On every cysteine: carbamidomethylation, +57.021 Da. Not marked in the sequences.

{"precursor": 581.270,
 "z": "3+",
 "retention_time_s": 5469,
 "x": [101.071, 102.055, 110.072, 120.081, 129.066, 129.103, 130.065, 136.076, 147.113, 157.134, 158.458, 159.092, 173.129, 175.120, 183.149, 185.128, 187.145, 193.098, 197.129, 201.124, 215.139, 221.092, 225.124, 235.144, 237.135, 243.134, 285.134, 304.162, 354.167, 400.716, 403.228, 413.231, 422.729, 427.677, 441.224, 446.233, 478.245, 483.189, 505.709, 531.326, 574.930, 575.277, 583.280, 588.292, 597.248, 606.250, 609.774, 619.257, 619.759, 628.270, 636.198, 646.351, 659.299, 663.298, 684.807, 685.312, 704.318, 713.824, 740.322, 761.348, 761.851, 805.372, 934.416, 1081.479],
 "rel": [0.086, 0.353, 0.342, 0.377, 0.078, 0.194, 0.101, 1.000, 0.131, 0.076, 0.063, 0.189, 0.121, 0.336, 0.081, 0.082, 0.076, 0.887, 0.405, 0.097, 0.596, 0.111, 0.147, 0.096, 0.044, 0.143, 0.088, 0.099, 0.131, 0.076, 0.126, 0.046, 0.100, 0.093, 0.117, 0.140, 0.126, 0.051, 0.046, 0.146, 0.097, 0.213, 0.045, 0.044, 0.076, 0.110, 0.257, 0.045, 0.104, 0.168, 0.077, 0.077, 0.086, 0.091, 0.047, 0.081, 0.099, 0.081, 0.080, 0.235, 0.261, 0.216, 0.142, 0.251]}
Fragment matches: 102.055 [imm. E], 110.072 [imm. H], 120.081 [imm. F], 136.076 [imm. Y], 175.120 [y1], 193.098 [a2], 221.092 [b2], 237.135 [int. VH], 285.134 [int. HF], 304.162 [y2], 441.224 [int. GFVH], 446.233 [y4], 575.277 [y5], 609.774 [y10++], 659.299 [y11++], 704.318 [y6], 761.348 [y13++], 761.851 [y13++ 13C], 805.372 [y7], 934.416 [y8], 1081.479 [y9]
ID: GYGFVHFETQ(+0.98)EAAER
Reliability: 99%
PTMs: deamidation on Q10; Molecular formula: C78H108N20O26; Theoretical neutral mass: 1740.7744 Da; Precursor neutral mass: 1740.788 Da; Order taken from the database: G1-Y2, G3-F4

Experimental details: Sample origin: Homo sapiens. The protein sample was treated with trypsin for digestion. Fragmentation type: HCD.